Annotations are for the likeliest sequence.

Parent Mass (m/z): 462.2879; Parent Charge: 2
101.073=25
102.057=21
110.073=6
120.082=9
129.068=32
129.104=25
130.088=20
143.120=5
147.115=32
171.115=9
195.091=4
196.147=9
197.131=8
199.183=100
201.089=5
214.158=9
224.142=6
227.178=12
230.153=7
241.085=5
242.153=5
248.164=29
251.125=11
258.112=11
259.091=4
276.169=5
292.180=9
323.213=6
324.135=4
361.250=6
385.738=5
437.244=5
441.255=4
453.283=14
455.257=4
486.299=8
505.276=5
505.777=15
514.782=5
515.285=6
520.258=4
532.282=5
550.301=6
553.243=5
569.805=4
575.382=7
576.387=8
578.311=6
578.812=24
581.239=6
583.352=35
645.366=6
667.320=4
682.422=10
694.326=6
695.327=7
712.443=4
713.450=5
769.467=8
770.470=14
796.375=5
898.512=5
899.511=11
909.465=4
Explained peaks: {"583.352": "y5", "147.115": "y1", "129.104": "y1-H2O", "101.073": "a1", "102.057": "immonium E", "130.088": "y1-NH3", "453.283": "parent-H2O 2+", "682.422": "y6", "214.158": "a2", "292.180": "y5 2+", "486.299": "y4", "224.142": "b2-H2O", "323.213": "b3-H2O", "242.153": "b2", "437.244": "internal-PPLE"}
Proposed peptide: QIVPPLEK
Probability correct: 0.95
Runners-up: -
Modifications: none; Chemical formula: C43H74N10O12; Error: +13.5 ppm; Matched intensity: 32%; Backbone bonds with an ion: 4 of 7; Organism: Leuconostoc gasicomitatum; Stretches of unproven order: Q1-I2, P5-E7
Looks chimeric with: LIGAEEGHITLTK, charge 3, m/z 461.27; its peaks: b2 227.178, y2 248.164, y3 361.250, y5 575.382, y6 712.443, y7 769.467, y8 898.512

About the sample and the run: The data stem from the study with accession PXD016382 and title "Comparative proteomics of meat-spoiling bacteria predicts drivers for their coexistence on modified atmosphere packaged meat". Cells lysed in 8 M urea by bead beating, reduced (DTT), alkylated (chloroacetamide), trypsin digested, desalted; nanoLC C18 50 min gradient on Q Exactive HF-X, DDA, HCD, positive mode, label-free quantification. enzyme=trypsin. Measured on Q Exactive HF-X (HCD).